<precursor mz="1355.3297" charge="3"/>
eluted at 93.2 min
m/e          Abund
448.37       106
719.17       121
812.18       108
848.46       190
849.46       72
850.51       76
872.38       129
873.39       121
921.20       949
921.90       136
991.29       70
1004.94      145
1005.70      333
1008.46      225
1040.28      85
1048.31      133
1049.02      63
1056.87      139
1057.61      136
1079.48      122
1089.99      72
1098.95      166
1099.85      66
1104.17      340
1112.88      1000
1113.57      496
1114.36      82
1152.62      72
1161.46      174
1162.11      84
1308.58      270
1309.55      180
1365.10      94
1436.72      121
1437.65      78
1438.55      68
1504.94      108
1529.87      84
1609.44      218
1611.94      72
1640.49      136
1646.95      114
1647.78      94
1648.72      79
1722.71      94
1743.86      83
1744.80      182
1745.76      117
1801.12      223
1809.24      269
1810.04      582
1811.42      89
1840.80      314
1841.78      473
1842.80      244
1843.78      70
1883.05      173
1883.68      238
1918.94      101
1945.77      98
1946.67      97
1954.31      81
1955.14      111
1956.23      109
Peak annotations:
848.46 → y7
1008.46 → y8 +C(cam)
1079.48 → y9 +A
1308.58 → y11 +TQ
1743.86 → y15
872.38 → y15++
1840.80 → y16 +P
921.20 → y16++
1504.94 → y28++
812.18 → b14++
1004.94 → b18++
1049.02 → b19++ +S
1112.88 → b20++ +Q
1161.46 → b21++ +P
1945.77 → b35++
991.29 → y8-NH3
448.37 → b2 or y3
719.17 → b12++ or y12++
1436.72 → y12 or b12
1809.24 → b33++ or y34++
849.46 → y7 iso1
1309.55 → y11 iso1
What it could be:
1. (tmt)-AFPQLGGRPGPEGEGSLESQPPPLQTQAC(cam)PESSC(cam)LR | 0.90
Molecular formula: C170[13C]4H276N49[15N]O58S2; Monoisotopic mass: 4062.9731 Da; Matched intensity: 43%; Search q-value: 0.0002; Source protein: Protein HEXIM1 (HEXIM1, O94992); Location: 51-86; Measured neutral mass: 4062.967 Da; Order taken from the database: A1-R8, P9-E14, G15-E18, P22-Q25, T26-Q27, P30-L35

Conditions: Sample: Homo sapiens. Experimental condition: fraction: 2. Digestion of the proteins employed trypsin. Fragment spectra were generated by CID and measured on Orbitrap Fusion Lumos. Fragment tolerance: 0.5 m/z.